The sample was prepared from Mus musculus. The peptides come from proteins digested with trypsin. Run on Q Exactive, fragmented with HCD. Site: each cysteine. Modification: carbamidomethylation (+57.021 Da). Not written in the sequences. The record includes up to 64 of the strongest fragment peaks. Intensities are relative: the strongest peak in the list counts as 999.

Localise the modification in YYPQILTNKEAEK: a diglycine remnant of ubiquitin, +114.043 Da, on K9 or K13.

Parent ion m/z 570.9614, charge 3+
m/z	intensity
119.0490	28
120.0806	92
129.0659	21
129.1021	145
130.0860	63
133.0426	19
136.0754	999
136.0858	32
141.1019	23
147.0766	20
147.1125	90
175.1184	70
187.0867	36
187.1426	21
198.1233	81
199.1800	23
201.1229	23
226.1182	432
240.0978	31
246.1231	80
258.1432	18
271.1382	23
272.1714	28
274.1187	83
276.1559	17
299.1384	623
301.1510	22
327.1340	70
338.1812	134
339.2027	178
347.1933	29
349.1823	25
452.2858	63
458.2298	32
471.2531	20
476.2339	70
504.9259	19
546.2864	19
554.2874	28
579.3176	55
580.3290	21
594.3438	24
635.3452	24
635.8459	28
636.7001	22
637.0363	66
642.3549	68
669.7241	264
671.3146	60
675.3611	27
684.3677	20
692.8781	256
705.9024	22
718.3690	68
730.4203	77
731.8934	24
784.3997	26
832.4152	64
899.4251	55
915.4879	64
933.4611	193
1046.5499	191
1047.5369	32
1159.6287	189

K9, not K13, is consistent with y1 at 147.1125, y3 at 347.1933 and y4 at 476.2339. It is on K9, making the peptide YYPQILTNK[GG]EAEK.

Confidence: very strong, 99%
Peaks accounted for: imm. Y = 136.0754 | a2 = 299.1384 | PQ internal = 226.1182 | y11^2 = 692.8781 | y7 = 933.4611 | y8 = 1046.5499 | y9 = 1159.6287 | PQI internal = 339.2027 | y1-H2O = 129.1021 | y1 = 147.1125 | PQ-CO internal = 198.1233 | b2 = 327.1340 | y4 = 476.2339 | y5 = 718.3690 | y6 = 832.4152 | y1-NH3 = 130.0860 | PQIL internal = 452.2858 | y4-H2O = 458.2298 | y3 = 347.1933 | y10-H2O^2 isotope = 635.8459 | y10-H2O^2 = 635.3452 | y11-NH3^2 = 684.3677 | y2-H2O = 258.1432 | y2 = 276.1559